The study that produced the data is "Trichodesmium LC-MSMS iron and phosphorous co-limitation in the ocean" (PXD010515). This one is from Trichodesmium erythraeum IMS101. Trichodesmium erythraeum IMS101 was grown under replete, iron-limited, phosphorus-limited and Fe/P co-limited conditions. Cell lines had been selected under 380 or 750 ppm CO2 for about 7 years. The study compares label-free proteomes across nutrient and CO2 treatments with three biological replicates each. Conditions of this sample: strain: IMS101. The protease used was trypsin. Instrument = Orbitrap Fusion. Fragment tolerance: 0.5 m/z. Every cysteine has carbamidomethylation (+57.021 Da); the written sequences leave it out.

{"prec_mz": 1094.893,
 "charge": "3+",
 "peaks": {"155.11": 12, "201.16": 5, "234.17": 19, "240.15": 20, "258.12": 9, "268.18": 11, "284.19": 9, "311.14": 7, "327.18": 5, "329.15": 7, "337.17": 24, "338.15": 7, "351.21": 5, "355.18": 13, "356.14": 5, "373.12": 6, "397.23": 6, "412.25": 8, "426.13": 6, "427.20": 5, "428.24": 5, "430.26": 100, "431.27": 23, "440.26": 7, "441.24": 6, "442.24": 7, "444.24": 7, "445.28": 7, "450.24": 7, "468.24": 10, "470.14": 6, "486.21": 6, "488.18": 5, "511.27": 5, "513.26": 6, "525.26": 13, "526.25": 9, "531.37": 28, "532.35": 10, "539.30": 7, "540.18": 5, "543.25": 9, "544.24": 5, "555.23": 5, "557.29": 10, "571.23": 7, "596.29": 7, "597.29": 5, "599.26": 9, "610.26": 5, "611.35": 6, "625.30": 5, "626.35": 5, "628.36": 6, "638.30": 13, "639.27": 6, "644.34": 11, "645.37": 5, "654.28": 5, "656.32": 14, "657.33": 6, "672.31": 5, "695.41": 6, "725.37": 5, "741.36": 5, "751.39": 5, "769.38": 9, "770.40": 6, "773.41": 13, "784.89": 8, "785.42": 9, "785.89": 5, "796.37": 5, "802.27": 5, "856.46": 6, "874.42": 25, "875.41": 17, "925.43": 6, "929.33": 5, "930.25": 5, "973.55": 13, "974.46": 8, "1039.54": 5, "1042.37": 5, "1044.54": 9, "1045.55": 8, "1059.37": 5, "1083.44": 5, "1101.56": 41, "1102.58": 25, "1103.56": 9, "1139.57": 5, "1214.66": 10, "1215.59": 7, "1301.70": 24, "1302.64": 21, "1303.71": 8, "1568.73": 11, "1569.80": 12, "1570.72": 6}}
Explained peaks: y2 at 234.17, y4 at 430.26, y5 at 531.37, y6 at 644.34, y7 at 773.41, y8 at 874.42, y9 at 973.55, y10 at 1044.54, y11 at 1101.56, y12 at 1214.66, y13 at 1301.70, y16++ at 785.42, b3 at 284.19, b5 at 442.24, b6 at 557.29, b7 at 656.32, b8 at 769.38, y4-H2O at 412.25, y5-H2O at 513.26, y6-H2O at 626.35, b6-H2O at 539.30, b7-H2O at 638.30, b8-H2O at 751.39, a7 at 628.36, y4 13C at 431.27, y5 13C at 532.35, b7-H2O 13C at 639.27, y6 13C at 645.37, b7 13C at 657.33, b8 13C at 770.40, y8 13C at 875.41, y9 13C at 974.46, y11 13C at 1102.58, y12 13C at 1215.59, y13 13C at 1302.64
Potential peptides:
1) LGLSADVLSNEQDDQEPGISLGAVTELTPVSK	very strong
Elemental formula: C140H232N36O54
Calculated mass: 3281.6515 Da
Intensity explained: 53%
Cleavages seen: 17 of 31
Measured neutral mass: 3281.657 Da